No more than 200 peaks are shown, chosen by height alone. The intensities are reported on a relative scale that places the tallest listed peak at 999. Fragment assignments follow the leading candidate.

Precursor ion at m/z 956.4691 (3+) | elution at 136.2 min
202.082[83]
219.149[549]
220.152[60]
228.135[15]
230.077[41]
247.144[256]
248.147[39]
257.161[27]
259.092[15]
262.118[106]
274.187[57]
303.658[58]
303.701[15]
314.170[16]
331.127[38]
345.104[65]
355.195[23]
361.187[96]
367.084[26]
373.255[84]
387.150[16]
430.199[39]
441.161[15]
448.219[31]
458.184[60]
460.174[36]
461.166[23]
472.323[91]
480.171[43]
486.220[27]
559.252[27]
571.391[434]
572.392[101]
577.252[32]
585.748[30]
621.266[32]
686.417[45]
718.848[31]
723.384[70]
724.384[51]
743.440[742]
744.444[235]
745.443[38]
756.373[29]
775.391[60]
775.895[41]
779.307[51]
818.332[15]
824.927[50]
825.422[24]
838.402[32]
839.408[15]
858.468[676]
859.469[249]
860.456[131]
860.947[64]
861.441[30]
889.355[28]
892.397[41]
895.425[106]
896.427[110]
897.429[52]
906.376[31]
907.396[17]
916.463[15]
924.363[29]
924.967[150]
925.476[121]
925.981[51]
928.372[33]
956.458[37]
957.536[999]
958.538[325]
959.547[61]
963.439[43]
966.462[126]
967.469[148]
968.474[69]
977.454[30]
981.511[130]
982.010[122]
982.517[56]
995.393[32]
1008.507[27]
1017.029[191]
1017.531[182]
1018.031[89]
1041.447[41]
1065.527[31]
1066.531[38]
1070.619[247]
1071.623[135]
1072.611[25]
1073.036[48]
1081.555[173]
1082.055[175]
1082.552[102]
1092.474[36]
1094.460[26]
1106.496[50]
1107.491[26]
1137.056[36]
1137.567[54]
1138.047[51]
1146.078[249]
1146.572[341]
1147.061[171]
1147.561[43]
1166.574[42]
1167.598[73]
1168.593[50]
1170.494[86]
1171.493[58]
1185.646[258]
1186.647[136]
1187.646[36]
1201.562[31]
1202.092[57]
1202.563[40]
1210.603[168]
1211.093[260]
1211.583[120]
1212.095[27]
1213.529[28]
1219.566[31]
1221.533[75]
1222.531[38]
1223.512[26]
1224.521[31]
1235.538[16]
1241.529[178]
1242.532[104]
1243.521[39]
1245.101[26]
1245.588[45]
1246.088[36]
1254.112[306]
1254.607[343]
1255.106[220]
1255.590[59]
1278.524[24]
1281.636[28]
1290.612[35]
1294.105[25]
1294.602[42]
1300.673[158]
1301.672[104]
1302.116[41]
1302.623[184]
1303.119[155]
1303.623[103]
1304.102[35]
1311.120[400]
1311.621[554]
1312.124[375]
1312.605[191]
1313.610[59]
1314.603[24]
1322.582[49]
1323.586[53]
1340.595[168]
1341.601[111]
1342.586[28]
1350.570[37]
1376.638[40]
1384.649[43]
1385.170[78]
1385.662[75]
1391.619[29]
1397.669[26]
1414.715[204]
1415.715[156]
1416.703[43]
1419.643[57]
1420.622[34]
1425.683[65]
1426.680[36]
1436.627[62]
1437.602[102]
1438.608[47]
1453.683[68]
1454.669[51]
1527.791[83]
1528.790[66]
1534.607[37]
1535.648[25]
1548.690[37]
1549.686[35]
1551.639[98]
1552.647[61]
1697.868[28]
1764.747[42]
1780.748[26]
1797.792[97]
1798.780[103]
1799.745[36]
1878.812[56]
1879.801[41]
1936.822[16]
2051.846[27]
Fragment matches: y2 (274.187), y3 (373.255), y4 (472.323), y5 (571.391), y6 (686.417), y7 (743.440), y8 (858.468), y10 (1070.619), y11 (1185.646), y12 (1300.673), y13 (1414.715), y14 (1527.791), y17++ (924.967), y18++ (981.511), y19++ (1017.029), y20++ (1081.555), y21++ (1146.078), y22++ (1210.603), y23++ (1254.112), y24++ (1311.120), y25++ (1384.649), b2 (247.144), b3 (361.187), b4 (448.219), b8 (906.376), b10 (1170.494), b11 (1241.529), b12 (1340.595), b13 (1453.683), b16 (1797.792), y2-NH3 (257.161), y17-NH3++ (916.463), y19-NH3++ (1008.507), y20-NH3++ (1073.036), y21-H2O++ (1137.056), y22-NH3++ (1202.092), y23-H2O++ (1245.101), y23-NH3++ (1245.588), y24-H2O++ (1302.116), y24-NH3++ (1302.623), b5-H2O (559.252), b8-NH3 (889.355), b11-H2O (1223.512), b12-H2O (1322.582), b16-NH3 (1780.748), a2 (219.149), a11 (1213.529), a12 (1312.605), a13 (1425.683), internal NS (202.082), internal LN (228.135), internal ND (230.077), internal EE (259.092), internal FN (262.118), internal EAI (314.170), internal NSE (331.127), internal NDD (345.104), internal VDGD (387.150), a2 iso1 (220.152), b2 iso1 (248.147), y5 iso1 (572.392), y7 iso1 (744.444), y7 iso2 (745.443), y8 iso1 (859.469), y17++ iso1 (925.476), y17++ iso2 (925.981), y18++ iso1 (982.010), y18++ iso2 (982.517), y19++ iso1 (1017.531), y19++ iso2 (1018.031), y10 iso1 (1071.623), y20++ iso1 (1082.055), y20++ iso2 (1082.552), y21-H2O++ iso1 (1137.567), y21++ iso1 (1146.572), b10 iso1 (1171.493), y11 iso1 (1186.647), y11 iso2 (1187.646), b11-H2O iso1 (1224.521), b11 iso1 (1242.532), y23-NH3++ iso1 (1246.088), y23++ iso1 (1254.607), y23++ iso2 (1255.106), y12 iso1 (1301.672), y24-NH3++ iso1 (1303.119), y24-NH3++ iso2 (1303.623), y24++ iso1 (1311.621), y24++ iso2 (1312.124), a12 iso1 (1313.610), a12 iso2 (1314.603), b12-H2O iso1 (1323.586), b12 iso1 (1341.601), y13 iso1 (1415.715), a13 iso1 (1426.680), y14 iso1 (1528.790)
Call: VFNSEEEAIEAVLNDDIVDGDVVVVR, carrying a sodium ion in place of a proton (+21.982 Da) at an undetermined site - 0.90
Protein match: Dihydroxy-acid dehydratase (ilvD, Q8DRT7) | Position in protein: 415-440 | Observed mass: 2866.385 Da

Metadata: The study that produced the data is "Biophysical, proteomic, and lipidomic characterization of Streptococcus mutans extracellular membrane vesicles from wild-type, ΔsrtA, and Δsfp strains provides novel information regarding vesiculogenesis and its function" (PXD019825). The sample material stems from Streptococcus mutans serotype C. Sample details: material: cytoplasmic membrane; medium: Terleckyj defined medium; genotype: wild type. The protease used was trypsin. Spectrometer: Q Exactive HF.